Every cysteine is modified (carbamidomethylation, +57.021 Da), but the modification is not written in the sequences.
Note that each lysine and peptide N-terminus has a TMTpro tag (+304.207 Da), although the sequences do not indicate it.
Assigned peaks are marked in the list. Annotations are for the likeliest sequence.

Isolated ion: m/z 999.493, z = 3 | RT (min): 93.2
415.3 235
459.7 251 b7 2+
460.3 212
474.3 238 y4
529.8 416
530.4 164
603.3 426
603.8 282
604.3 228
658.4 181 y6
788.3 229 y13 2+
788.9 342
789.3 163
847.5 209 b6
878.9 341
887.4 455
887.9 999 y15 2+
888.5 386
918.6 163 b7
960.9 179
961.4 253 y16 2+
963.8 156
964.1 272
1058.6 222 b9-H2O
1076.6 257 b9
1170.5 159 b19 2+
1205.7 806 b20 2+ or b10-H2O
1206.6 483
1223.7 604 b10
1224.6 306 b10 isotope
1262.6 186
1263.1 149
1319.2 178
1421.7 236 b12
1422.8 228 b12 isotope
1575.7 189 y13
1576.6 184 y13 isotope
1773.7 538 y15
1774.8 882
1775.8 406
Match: LGEATAAASFPTPEECTDWAILDAR
Estimated confidence: high, 90%
Modified residues: only the fixed ones; Monoisotopic mass: 2995.4558 Da; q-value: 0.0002; Source protein: Uncharacterized protein (KY5_4970, A0A291QEJ6); Residues: 404-428; Residues whose order the peaks leave open: L1-A6, A8-S9, P11-T12, P13-W19, A20-I21, L22-R25

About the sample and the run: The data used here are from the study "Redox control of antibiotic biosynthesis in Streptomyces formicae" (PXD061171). Sample source (organism): Streptomyces formicae. The sample: material: whole-cell biomass; medium: SFM agar; time: 5 days growth. Protease used: trypsin. Acquired on Orbitrap Eclipse with CID. MS2 resolution: low (0.5 m/z tolerance).